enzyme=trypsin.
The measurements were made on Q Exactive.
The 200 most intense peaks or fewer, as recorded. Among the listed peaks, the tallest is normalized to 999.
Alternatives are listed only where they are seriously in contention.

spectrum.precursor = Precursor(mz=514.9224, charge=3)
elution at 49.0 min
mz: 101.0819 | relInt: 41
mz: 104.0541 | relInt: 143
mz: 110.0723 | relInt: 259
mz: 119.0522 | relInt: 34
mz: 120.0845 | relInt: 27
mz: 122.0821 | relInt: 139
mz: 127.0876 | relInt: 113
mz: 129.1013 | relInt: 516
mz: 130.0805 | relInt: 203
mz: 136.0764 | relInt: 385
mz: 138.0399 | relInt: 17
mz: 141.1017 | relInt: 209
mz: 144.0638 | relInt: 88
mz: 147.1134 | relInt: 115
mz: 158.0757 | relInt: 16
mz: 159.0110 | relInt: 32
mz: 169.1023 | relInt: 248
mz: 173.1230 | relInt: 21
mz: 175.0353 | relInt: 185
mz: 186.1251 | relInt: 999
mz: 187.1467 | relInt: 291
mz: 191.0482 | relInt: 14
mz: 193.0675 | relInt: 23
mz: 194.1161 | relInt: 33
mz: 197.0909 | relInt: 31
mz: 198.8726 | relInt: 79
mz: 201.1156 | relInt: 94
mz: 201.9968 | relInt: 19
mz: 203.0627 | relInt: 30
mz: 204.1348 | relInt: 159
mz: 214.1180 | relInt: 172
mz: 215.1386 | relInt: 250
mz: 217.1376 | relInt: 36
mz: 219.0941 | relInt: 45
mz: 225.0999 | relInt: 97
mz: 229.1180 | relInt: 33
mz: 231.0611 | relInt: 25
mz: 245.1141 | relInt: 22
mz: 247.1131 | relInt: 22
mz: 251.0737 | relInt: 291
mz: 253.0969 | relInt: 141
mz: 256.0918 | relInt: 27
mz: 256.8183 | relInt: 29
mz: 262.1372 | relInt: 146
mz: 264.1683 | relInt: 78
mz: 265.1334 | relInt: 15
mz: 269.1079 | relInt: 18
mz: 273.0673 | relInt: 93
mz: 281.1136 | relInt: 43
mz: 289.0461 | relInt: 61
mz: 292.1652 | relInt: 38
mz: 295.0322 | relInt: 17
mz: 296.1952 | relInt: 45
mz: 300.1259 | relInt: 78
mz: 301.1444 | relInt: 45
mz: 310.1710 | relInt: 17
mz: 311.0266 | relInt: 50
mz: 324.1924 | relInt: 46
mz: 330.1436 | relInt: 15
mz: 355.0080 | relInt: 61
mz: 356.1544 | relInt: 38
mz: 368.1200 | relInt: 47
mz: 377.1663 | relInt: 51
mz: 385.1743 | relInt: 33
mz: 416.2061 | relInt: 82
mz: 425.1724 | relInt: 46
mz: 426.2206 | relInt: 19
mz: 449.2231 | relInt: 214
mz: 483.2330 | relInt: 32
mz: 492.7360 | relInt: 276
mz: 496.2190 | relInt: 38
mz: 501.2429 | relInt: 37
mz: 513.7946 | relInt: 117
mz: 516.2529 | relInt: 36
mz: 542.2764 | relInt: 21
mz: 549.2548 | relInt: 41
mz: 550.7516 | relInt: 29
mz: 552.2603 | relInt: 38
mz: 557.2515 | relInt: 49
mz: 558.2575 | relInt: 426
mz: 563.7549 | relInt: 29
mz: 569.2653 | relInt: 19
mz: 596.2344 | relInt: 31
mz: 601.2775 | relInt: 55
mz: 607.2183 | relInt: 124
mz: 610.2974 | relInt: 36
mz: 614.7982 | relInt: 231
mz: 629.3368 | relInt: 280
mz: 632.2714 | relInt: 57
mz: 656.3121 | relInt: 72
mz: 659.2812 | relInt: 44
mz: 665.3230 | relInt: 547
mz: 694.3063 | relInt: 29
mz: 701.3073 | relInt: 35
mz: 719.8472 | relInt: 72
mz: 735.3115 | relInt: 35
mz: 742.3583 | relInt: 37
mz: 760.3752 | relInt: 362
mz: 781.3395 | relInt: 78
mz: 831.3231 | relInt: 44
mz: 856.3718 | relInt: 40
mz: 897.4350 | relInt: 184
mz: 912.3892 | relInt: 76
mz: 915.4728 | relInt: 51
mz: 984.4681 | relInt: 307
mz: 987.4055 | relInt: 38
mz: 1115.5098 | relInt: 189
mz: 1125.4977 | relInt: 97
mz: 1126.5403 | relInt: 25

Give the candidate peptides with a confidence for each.
NVTLMSHMGRPDGK
Match probability: 99%
Alternatives: n/a

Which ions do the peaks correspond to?
104.0541 -> imm. M | 110.0723 -> imm. H | 129.1013 -> y1-H2O | 147.1134 -> y1 | 186.1251 -> a2 | 197.0909 -> b2-NH3 | 204.1348 -> y2 | 214.1180 -> b2 | 215.1386 -> TL internal | 225.0999 -> SH internal | 269.1079 -> HM internal | 449.2231 -> y8^2 | 492.7360 -> y9^2 | 549.2548 -> y10-H2O^2 | 558.2575 -> y10^2 | 614.7982 -> y11^2 | 629.3368 -> y6 | 656.3121 -> y12-H2O^2 | 665.3230 -> y12^2 | 742.3583 -> y7-H2O | 760.3752 -> y7 | 897.4350 -> y8 | 984.4681 -> y9 | 1115.5098 -> y10

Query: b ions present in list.
b2.